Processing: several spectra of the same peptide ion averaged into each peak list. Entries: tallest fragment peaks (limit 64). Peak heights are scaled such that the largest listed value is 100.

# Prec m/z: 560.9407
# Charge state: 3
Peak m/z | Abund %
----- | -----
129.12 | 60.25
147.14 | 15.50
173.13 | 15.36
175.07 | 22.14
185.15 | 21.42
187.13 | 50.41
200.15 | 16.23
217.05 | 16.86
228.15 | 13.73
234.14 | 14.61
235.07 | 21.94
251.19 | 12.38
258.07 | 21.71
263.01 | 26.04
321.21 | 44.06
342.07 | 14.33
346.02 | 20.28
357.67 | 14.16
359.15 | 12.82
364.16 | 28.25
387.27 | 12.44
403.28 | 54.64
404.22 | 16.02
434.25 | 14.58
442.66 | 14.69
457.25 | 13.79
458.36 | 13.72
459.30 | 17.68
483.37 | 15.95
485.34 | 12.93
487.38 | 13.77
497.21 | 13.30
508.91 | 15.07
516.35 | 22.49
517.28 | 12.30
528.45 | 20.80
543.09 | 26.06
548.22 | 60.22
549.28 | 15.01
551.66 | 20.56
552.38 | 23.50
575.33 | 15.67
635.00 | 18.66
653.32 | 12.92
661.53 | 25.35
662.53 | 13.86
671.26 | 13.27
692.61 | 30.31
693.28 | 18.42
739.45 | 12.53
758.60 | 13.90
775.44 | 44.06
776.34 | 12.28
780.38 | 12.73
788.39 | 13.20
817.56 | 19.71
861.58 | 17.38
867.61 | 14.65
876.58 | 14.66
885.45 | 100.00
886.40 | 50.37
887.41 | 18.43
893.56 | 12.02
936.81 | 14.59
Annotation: 147.14: y1 +K; 234.14: y2 +S; 321.21: y3 +S; 434.25: y4 +I; 661.53: y6 +LN; 775.44: y7 +N; 263.01: b2 +FD; 364.16: b3 +T; 129.12: y1-H2O; 459.30: b4-H2O; 235.07: a2; 548.22: y5 or b5; 662.53: y6 13C; 776.34: y7 13C
Sequence: FDTIADNENLNISSK
Assignment confidence: firm
Close rivals: none
Calculated mass: 1679.8002 Da | Protein match: Membrane protein insertase YidC (yidC, P25714) | Position in protein: 235-249

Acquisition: The biological material was derived from Escherichia coli. Fragmentation: HCD. MS2 resolution: low (0.5 m/z tolerance).